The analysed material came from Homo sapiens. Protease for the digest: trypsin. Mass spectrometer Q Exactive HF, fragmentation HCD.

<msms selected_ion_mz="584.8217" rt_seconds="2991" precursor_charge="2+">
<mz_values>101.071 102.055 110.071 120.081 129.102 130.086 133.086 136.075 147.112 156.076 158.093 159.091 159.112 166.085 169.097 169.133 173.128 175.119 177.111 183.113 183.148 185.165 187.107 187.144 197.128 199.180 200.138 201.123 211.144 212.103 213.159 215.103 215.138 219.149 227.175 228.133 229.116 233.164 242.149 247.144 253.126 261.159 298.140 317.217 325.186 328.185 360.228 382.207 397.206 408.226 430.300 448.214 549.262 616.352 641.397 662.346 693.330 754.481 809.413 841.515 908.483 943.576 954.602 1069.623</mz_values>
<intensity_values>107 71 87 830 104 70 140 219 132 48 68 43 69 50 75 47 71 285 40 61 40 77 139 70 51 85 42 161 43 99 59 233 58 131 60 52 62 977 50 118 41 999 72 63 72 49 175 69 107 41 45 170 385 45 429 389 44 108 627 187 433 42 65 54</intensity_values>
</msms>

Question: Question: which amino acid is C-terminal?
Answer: The residue is arginine (R).

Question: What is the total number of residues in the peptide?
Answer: Length: 10 residues.

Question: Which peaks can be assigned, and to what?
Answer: 261.159 is b2; 233.164 is a2; 120.081 is immonium F; 809.413 is y7; 908.483 is y8; 662.346 is y6; 549.262 is y5; 175.119 is y1; 360.228 is b3; 448.214 is y4; 219.149 is internal VF-CO; 247.144 is internal VF; 185.165 is internal LV-CO; 187.144 is internal LT-CO; 158.093 is y1-NH3; 213.159 is internal LV; 215.138 is internal LT; 197.128 is internal LT-H2O

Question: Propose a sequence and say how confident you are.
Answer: FLVFLTGTDR
P(correct): 99%

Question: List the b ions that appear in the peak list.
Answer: b2 and b3.

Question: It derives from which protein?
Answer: E3 ISG15--protein ligase HERC5 (HERC5, Q9UII4), residues 955 to 964.

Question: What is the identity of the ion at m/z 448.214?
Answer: The annotation at m/z 448.214 is y4, which stands for the last 4 residues (GTDR), charge 1+.